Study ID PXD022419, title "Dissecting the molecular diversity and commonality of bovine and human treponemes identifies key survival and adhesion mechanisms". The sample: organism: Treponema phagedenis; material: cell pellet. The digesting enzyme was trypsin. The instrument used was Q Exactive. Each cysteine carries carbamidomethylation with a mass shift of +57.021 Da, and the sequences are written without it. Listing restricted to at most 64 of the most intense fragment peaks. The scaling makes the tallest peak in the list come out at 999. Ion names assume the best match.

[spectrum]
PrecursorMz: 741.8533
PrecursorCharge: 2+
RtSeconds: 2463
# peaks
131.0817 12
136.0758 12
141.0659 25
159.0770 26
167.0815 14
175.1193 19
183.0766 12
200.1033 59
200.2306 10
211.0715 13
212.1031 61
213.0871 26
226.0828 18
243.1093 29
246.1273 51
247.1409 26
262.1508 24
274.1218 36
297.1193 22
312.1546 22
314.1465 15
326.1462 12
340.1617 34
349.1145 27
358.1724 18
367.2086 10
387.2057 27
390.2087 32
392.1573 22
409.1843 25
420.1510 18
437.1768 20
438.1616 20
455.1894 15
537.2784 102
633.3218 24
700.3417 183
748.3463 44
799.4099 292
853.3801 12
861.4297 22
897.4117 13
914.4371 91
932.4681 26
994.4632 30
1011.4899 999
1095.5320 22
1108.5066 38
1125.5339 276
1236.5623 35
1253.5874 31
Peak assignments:
m/z 131.0817: a2
m/z 136.0758: Imm-Y
m/z 141.0659: b2-H2O
m/z 159.0770: b2
m/z 175.1193: y1
m/z 200.1033: int. AQ
m/z 212.1031: b3-H2O
m/z 213.0871: int. PD
m/z 243.1093: int. QN
m/z 262.1508: y2
m/z 312.1546: int. PDV
m/z 314.1465: int. AQN
m/z 340.1617: b4-H2O
m/z 358.1724: b4
m/z 390.2087: y3
m/z 455.1894: b5-NH3
m/z 537.2784: y4
m/z 700.3417: y5
m/z 799.4099: y6
m/z 897.4117: y7-NH3
m/z 914.4371: y7
m/z 994.4632: y8-NH3
m/z 1011.4899: y8
m/z 1108.5066: y9-NH3
m/z 1125.5339: y9
m/z 1236.5623: y10-NH3
m/z 1253.5874: y10
Candidate peptides:
  GTAQNPDVYFQSR 99%
PTMs: none
Formula: C64H95N19O22
Monoisotopic mass: 1481.6899 Da
Precursor error: +1.4 ppm
Explained intensity: 82%
Precursor neutral mass: 1481.692 Da